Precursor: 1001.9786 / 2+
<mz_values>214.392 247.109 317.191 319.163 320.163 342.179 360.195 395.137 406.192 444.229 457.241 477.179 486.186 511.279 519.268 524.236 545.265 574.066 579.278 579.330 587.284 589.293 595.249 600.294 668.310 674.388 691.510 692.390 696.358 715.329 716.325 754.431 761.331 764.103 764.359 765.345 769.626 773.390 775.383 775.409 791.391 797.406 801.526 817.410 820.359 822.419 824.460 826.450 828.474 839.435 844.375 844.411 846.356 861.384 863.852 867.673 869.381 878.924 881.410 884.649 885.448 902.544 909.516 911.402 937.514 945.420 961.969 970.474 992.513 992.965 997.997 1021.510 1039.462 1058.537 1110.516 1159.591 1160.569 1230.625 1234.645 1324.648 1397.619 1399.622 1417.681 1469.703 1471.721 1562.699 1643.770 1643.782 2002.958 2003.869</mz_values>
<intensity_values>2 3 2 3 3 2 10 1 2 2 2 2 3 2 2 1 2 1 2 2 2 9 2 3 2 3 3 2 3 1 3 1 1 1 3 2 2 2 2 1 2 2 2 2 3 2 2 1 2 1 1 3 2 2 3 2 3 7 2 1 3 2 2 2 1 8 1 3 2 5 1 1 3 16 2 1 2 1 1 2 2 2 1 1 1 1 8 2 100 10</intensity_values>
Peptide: VM[Oxidation]LPEEETPVSQLSQGDK (confidence 99%)
Calculated monoisotopic mass: 2001.9565 Da
Error: -6.9 ppm
Matched intensity: 53%
Bonds covered: 10 of 17
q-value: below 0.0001
Source protein: Crystallin beta-gamma domain containing 1 (CRYBG1, A0A3Q1MCW7)
Neutral mass: 2001.943 Da
Order not shown by the fragments: V1-M2, P9-S11, Q12-L13, S14-Q15, G16-K18
Annotation: b2 (247.11), y3 (319.16), b3-H2O (342.18), b3 (360.20), b4 (457.24), b6 (715.33), y14-NH3 2+ (765.35), y7 (775.38), b7 (844.38), y8-H2O (844.41), y16 2+ (878.92), b8 (945.42), precursor-H2O 2+ (992.97), y10 (1058.54), y11 (1159.59), y13 (1417.68), b13 (1469.70), y15 (1643.77), precursor (2002.96)

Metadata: Species of origin: Bos taurus. The study compares the proteome of bovine embryos developed in vivo (recovered from superovulated, inseminated donors) with embryos produced in vitro, to assess the maternal contribution to early development. Pools of 4 grade-1 embryos at five stages (4-6 cell, 8-12 cell, morula, compact morula, blastocyst) were analysed by label-free quantitative nanoLC-MS/MS, with 3-4 pools per origin and stage. Proteolysis: trypsin. Analysis was carried out on timsTOF.